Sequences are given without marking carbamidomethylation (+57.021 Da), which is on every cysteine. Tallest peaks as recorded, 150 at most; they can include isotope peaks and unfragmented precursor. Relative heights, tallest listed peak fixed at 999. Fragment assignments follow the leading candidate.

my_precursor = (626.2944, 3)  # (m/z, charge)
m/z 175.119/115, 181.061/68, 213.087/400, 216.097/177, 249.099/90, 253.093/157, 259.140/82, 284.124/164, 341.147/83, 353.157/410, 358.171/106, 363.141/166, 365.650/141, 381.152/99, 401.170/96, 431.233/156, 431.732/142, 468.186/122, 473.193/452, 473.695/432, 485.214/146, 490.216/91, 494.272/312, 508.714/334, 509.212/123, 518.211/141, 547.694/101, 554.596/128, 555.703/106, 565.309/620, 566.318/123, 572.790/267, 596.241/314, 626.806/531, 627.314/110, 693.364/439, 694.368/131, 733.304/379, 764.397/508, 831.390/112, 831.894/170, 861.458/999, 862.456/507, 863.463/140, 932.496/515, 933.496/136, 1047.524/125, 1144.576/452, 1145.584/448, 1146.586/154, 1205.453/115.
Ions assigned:
ion	m/z
y1	175.119
internal PD	213.087
b2	216.097
internal HD	253.093
y2-NH3	259.140
internal PDA	284.124
b3	353.157
internal QHD	381.152
y8(2+)	431.233
y8(2+) M+1	431.732
b4	468.186
b8(2+)	473.193
b8(2+) M+1	473.695
y4	494.272
b9(2+)	508.714
internal QHDQ	509.212
internal HDQH	518.211
y15(3+)	554.596
y5	565.309
y11(2+)	572.790
b5	596.241
y6	693.364
y6 M+1	694.368
b6	733.304
y7	764.397
y15(2+)	831.390
y15(2+) M+1	831.894
y8	861.458
y8 M+1	862.456
y8 M+2	863.463
y9	932.496
y9 M+1	933.496
y10	1047.524
y11	1144.576
y11 M+1	1145.584
y11 M+2	1146.586
Top hit: SQHDQHPDAPAQAFATR (confidence 0.99)
Calculated monoisotopic mass: 1875.8612 Da | Precursor mass error: +0.1 ppm | Share of listed intensity explained: 83% | Backbone bonds with an ion: 13 of 16 | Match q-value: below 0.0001 | Protein match: Probable cystathionine gamma-lyase (PA0400, Q9I6A0) | Organism: Pseudomonas aeruginosa | Observed mass: 1875.861 Da | Order not shown by the fragments: S1-Q2, F14-T16

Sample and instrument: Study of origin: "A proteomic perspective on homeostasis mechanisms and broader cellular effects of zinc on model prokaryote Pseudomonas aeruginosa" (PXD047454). The sample comes from Pseudomonas aeruginosa PAO1. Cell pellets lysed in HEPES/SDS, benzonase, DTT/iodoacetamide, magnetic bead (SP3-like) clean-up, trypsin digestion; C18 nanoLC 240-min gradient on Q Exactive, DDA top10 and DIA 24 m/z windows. The sample: material: cells; medium: M9 minimal medium; time: 16 h (mid-log phase). The proteins underwent trypsin digestion. Which instrument? Q Exactive.